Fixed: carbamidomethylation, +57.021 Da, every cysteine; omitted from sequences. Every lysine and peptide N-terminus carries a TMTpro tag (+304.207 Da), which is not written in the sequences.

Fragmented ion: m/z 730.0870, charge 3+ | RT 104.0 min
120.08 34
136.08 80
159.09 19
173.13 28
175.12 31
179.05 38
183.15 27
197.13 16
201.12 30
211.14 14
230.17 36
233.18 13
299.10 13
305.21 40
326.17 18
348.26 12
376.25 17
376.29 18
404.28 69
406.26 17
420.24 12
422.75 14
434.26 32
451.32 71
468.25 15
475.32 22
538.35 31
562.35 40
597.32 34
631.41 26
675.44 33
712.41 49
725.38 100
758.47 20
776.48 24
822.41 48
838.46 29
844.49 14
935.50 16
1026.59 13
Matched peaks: 451.32: y1 | 538.35: y2 | 406.26: b1 | 562.35: b3 | 675.44: b4 | 776.48: b5 | 758.47: b5-18 | 326.17: internal-PLD | 136.08: imm(Y) | 305.21: whole tag
Proposed peptide: TGVLTVTGPLDYESK (prob. 90%)
Mods: only the fixed ones; Calculated mass: 2187.2284 Da; Intensity explained: 31%; Cleavages seen: 6 of 14; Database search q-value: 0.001; Measured neutral mass: 2187.239 Da; Residues whose order the peaks leave open: G2-V3, V6-E13

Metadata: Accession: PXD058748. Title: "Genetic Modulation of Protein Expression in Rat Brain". The sample derives from Rattus norvegicus. Recorded for this sample: material: whole brain. Protease used: trypsin. Tandem mass spectra were obtained on Orbitrap Fusion by means of HCD fragmentation.